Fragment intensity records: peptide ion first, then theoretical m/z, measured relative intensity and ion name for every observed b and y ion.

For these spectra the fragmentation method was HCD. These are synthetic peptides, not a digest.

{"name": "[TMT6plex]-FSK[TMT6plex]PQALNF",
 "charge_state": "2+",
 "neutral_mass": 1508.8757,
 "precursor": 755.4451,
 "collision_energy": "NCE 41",
 "peakList": [[1133.652,3,"y8"],[1117.677,4,"b6"],[1046.640,9,"b5"],[821.529,11,"b3"],[689.362,7,"y6"],[672.906,11,"b8(2+)"],[615.884,13,"b7(2+)"],[559.342,58,"b6(2+)"],[523.824,100,"b5(2+)"],[464.271,23,"b2"],[459.794,4,"b4(2+)"],[393.213,2,"y3"],[377.239,26,"b1"],[280.129,7,"y2"],[166.086,4,"y1"]]}

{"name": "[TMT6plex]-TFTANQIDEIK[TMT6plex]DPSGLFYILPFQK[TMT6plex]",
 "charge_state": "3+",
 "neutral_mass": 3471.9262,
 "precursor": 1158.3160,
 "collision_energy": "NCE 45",
 "peakList": [[1834.995,2,"b12"],[1362.710,7,"b10"],[1249.626,17,"b9"],[1168.631,5,"b17(2+)"],[1120.584,31,"b8"],[1095.096,5,"b16(2+)"],[1038.554,9,"b15(2+)"],[1010.044,2,"b14(2+)"],[1005.557,9,"b7"],[918.001,27,"b12(2+)"],[892.473,39,"b6"],[861.540,25,"y5"],[860.488,6,"b11(2+)"],[764.414,34,"b5"],[748.456,100,"y4"],[651.403,20,"y3"],[650.371,28,"b4"],[579.334,44,"b3"],[504.334,31,"y2"],[478.286,36,"b2"],[376.276,46,"y1"],[331.218,49,"b1"]]}

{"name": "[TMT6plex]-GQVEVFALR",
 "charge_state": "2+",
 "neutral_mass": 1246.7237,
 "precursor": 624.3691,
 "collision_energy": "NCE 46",
 "peakList": [[961.547,2,"y8"],[960.535,3,"b7"],[889.498,12,"b6"],[833.488,3,"y7"],[742.430,36,"b5"],[734.420,4,"y6"],[643.361,100,"b4"],[605.377,14,"y5"],[514.319,32,"b3"],[506.309,6,"y4"],[415.250,45,"b2"],[359.240,6,"y3"],[288.203,9,"y2"],[287.192,15,"b1"],[175.119,72,"y1"]]}

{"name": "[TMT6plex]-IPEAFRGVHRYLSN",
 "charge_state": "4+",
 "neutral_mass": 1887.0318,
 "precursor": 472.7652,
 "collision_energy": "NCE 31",
 "peakList": [[773.400,2,"y13(2+)"],[724.873,3,"y12(2+)"],[660.352,12,"y11(2+)"],[652.341,16,"y5"],[640.387,6,"b4"],[624.833,4,"y10(2+)"],[618.856,3,"b9(2+)"],[586.000,100,"b13(3+)"],[569.350,25,"b3"],[556.989,47,"b12(3+)"],[550.327,20,"b8(2+)"],[519.295,25,"b11(3+)"],[515.936,3,"y13(3+)"],[500.793,4,"b7(2+)"],[464.940,31,"b10(3+)"],[440.570,6,"y11(3+)"],[412.907,3,"b9(3+)"],[395.204,2,"y6(2+)"],[343.254,60,"b1"],[220.093,12,"y2"],[133.061,37,"y1"]]}

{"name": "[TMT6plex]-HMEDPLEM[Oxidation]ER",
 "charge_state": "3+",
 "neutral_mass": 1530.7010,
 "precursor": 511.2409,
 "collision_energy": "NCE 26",
 "peakList": [[1034.446,2,"y8"],[952.476,1,"b6"],[905.403,10,"y7"],[839.392,3,"b5"],[790.376,40,"y6"],[742.339,53,"b4"],[693.324,16,"y5"],[627.312,10,"b3"],[580.240,36,"y4"],[541.263,3,"b7(2+)"],[498.270,8,"b2"],[476.742,4,"b6(2+)"],[453.205,7,"y7(2+)"],[451.197,9,"y3"],[420.200,30,"b5(2+)"],[395.692,56,"y6(2+)"],[371.673,100,"b4(2+)"],[367.229,22,"b1"],[314.160,23,"b3(2+)"],[304.162,2,"y2"],[249.638,4,"b2(2+)"],[175.119,4,"y1"]]}

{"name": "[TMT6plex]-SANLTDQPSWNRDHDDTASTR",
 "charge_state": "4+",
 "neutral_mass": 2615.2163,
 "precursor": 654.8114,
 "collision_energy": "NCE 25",
 "peakList": [[1001.436,5,"y17(2+)"],[959.500,16,"b7"],[950.912,19,"y16(2+)"],[902.396,2,"y8"],[893.399,10,"y15(2+)"],[857.921,3,"b13(2+)"],[831.441,22,"b6"],[829.369,100,"y14(2+)"],[780.843,14,"y13(2+)"],[765.337,3,"y7"],[737.327,7,"y12(2+)"],[716.414,16,"b5"],[694.654,3,"b16(3+)"],[667.960,3,"y17(3+)"],[656.312,3,"b15(3+)"],[644.287,3,"y11(2+)"],[634.277,5,"y16(3+)"],[617.969,2,"b14(3+)"],[615.366,33,"b4"],[595.935,5,"y15(3+)"],[553.249,31,"y14(3+)"],[535.283,7,"y5"],[502.282,26,"b3"]]}

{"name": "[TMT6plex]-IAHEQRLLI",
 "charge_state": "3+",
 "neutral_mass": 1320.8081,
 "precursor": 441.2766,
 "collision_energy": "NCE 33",
 "peakList": [[908.531,1,"y7"],[771.472,35,"y6"],[680.393,4,"b4"],[642.430,29,"y5"],[595.864,21,"b8(2+)"],[551.350,16,"b3"],[539.322,26,"b7(2+)"],[514.371,7,"y4"],[490.288,3,"y8(2+)"],[482.780,40,"b6(2+)"],[454.769,8,"y7(2+)"],[414.291,100,"b2"],[404.729,5,"b5(2+)"],[343.254,19,"b1"],[340.700,13,"b4(2+)"],[276.179,38,"b3(2+)"],[245.186,4,"y2"],[132.102,15,"y1"]]}

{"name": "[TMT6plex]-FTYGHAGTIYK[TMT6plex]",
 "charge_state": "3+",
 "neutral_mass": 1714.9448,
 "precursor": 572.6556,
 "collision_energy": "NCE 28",
 "peakList": [[906.467,5,"b6"],[881.529,30,"y6"],[835.430,9,"b5"],[810.492,59,"y5"],[753.471,14,"y4"],[698.371,47,"b4"],[670.845,5,"b10(2+)"],[652.423,30,"y3"],[641.350,3,"b3"],[589.314,16,"b9(2+)"],[539.339,84,"y2"],[532.772,44,"b8(2+)"],[482.248,35,"b7(2+)"],[478.286,3,"b2"],[453.737,47,"b6(2+)"],[418.219,100,"b5(2+)"],[376.276,33,"y1"]]}

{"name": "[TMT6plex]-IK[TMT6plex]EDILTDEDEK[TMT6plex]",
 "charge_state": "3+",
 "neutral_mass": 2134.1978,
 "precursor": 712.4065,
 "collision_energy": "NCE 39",
 "peakList": [[1191.631,2,"y8"],[1078.547,2,"y7"],[1057.666,1,"b5"],[965.462,5,"y6"],[944.582,4,"b4"],[896.983,1,"y11(2+)"],[864.415,4,"y5"],[815.951,3,"b10(2+)"],[758.437,1,"b9(2+)"],[749.388,6,"y4"],[693.916,8,"b8(2+)"],[636.402,2,"b7(2+)"],[620.345,5,"y3"],[585.879,8,"b6(2+)"],[529.337,15,"b5(2+)"],[505.318,17,"y2"],[472.794,100,"b4(2+)"],[415.281,4,"b3(2+)"],[376.276,13,"y1"],[350.760,2,"b2(2+)"],[343.254,5,"b1"]]}

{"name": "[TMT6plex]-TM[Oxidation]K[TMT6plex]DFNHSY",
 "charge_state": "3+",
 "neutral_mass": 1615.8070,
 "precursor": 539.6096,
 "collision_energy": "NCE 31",
 "peakList": [[674.858,13,"b7(2+)"],[667.283,2,"y5"],[606.328,100,"b6(2+)"],[549.307,10,"b5(2+)"],[475.773,21,"b4(2+)"],[418.259,1,"b3(2+)"],[406.172,6,"y3"],[269.113,16,"y2"],[182.081,8,"y1"]]}

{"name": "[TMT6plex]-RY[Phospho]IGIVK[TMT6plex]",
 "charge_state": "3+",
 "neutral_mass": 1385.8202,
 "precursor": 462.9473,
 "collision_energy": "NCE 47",
 "peakList": [[912.491,13,"b5"],[799.406,15,"b4"],[645.450,17,"y4"],[629.301,8,"b2"],[588.428,9,"y3"],[475.344,74,"y2"],[400.207,18,"b4(2+)"],[386.271,19,"b1"],[376.276,100,"y1"],[315.154,19,"b2(2+)"],[193.639,34,"b1(2+)"]]}

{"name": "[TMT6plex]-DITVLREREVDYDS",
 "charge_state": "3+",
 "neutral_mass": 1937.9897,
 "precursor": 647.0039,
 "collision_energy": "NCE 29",
 "peakList": [[883.379,25,"y7"],[797.907,100,"y13(2+)"],[671.388,50,"b9(2+)"],[658.397,50,"b4"],[606.867,50,"b8(2+)"],[559.329,50,"b3"],[528.816,75,"b7(2+)"],[464.295,50,"b6(2+)"],[345.197,100,"b1"],[221.077,75,"y2"],[106.050,50,"y1"]]}

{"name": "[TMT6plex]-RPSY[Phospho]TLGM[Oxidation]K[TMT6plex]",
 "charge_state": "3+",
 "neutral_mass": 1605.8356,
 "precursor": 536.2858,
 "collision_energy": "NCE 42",
 "peakList": [[1084.539,7,"b7"],[914.433,11,"b5"],[580.333,20,"y3"],[542.773,40,"b7(2+)"],[523.311,6,"y2"],[514.262,27,"b6(2+)"],[457.720,66,"b5(2+)"],[407.197,35,"b4(2+)"],[386.271,44,"b1"],[376.276,100,"y1"],[285.682,25,"b3(2+)"],[193.639,10,"b1(2+)"]]}

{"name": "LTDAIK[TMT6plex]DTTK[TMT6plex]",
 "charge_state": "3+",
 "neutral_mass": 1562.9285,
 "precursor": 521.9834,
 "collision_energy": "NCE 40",
 "peakList": [[1050.656,2,"y5"],[725.930,31,"y9(2+)"],[693.398,50,"y4"],[675.406,66,"y8(2+)"],[617.892,56,"y7(2+)"],[582.374,39,"y6(2+)"],[578.371,61,"y3"],[525.832,100,"y5(2+)"],[477.323,66,"y2"],[401.203,12,"b4"],[376.276,54,"y1"],[330.166,25,"b3"],[215.139,23,"b2"]]}